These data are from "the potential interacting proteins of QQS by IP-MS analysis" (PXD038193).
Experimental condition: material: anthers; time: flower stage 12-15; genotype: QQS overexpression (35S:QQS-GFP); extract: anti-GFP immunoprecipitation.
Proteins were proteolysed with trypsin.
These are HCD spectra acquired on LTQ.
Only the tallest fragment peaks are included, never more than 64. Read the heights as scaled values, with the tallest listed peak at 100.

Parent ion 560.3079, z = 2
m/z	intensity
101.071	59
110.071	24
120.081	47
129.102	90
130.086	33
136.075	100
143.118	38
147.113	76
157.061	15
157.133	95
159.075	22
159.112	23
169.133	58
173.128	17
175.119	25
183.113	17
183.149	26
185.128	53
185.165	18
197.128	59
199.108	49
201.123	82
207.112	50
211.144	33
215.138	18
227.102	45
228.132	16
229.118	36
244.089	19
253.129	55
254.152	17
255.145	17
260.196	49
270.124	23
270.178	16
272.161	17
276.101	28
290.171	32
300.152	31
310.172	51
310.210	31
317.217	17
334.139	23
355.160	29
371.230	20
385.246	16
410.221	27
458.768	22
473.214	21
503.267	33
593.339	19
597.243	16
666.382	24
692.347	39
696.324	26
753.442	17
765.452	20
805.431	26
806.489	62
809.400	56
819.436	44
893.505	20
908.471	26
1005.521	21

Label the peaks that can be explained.
y1 +K at 147.113; y2 +L at 260.196; y6 at 666.382; y7 +V at 765.452; y8 +Q at 893.505; b2 +PE at 227.102; b3 +Q at 355.160; y1-H2O at 129.102; y1-NH3 at 130.086; y9-NH3 at 1005.521; y9-NH3++ at 503.267; a2 at 199.108; Imm-Q at 101.071; Imm-Y at 136.075

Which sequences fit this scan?
- PEQVAAYTLK (confidence 99%)

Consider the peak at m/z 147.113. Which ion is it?
The annotation at m/z 147.113 is y1, which stands for the last residue (K), charge 1+.

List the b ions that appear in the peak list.
b2 and b3.

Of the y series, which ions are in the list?
y1, y2, y6, y7 and y8.

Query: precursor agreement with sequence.
Since the calculated m/z is 560.3059, the error works out to +3.6 ppm.